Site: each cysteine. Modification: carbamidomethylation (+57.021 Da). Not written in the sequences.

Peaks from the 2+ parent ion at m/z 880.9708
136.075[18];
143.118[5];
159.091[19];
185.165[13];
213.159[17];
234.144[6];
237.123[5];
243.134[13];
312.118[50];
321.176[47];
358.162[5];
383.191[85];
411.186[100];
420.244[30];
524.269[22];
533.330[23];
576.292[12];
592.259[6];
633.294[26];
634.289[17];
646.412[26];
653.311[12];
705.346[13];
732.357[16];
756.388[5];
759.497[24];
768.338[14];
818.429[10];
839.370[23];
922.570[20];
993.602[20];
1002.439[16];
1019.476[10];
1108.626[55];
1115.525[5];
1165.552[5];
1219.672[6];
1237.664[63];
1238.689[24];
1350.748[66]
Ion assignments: 234.144: y_2, 321.176: y_3, 420.244: y_4, 533.330: y_5, 646.412: y_6, 759.497: y_7, 993.602: y_9, 1108.626: y_10, 1237.664: y_11, 1350.748: y_12, 312.118: b_3, 411.186: b_4, 524.269: b_5, 653.311: b_6, 768.338: b_7, 839.370: b_8, 1002.439: b_9, 1115.525: b_10, 383.191: a_4, 185.165: int(VL-CO), 213.159: int(VL), 243.134: int(LE), 358.162: int(LED), 136.075: imm(Y)
First choice: [Gln->pyro-Glu]-QEAVLEDAYILLVSSK 99%
Modifications: cyclisation to pyroglutamate on the N-terminus; Calculated monoisotopic mass: 1759.9244 Da; Mass error: +1.5 ppm; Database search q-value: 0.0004; Observed mass: 1759.927 Da; Residues the ladder does not order: Q1-A3, S15-K16

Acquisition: Digestion enzyme: trypsin. How were the spectra acquired? On Q Exactive, using HCD.